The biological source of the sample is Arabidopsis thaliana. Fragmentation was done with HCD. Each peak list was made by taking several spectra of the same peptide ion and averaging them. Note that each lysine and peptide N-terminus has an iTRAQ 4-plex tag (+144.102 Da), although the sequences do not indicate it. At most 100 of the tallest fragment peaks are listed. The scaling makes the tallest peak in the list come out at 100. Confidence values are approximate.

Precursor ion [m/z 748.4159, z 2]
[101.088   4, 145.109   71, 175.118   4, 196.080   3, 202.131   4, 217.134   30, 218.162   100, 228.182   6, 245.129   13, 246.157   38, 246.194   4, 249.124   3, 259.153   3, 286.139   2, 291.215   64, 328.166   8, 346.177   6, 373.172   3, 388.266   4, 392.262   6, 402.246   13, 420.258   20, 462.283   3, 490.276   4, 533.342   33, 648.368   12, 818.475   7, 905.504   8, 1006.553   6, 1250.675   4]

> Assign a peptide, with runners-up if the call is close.
TPFTSGLDLEK (confidence 99%)

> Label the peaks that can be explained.
145.109	tag ion
217.134	PF-CO internal
218.162	a1
245.129	PF internal
246.157	b1
249.124	FT internal
286.139	GLD internal
291.215	y1
328.166	PFT-H2O internal
346.177	PFT internal
373.172	SGLD internal
402.246	y2-H2O
420.258	y2
462.283	a3
490.276	b3
533.342	y3
648.368	y4
818.475	y6
905.504	y7
1006.553	y8
1250.675	y10

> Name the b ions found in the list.
b1 and b3.

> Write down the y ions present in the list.
y1, y2, y3, y4, y6, y7, y8 and y10.

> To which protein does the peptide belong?
Dihydrolipoyl dehydrogenase 1, mitochondrial (LPD1, Q9M5K3), residues 315 to 325; it is shared, with other genes numbering 1.

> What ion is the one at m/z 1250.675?
Assignment for m/z 1250.675: y10, i.e. the last 10 residues (PFTSGLDLEK), charge 1+.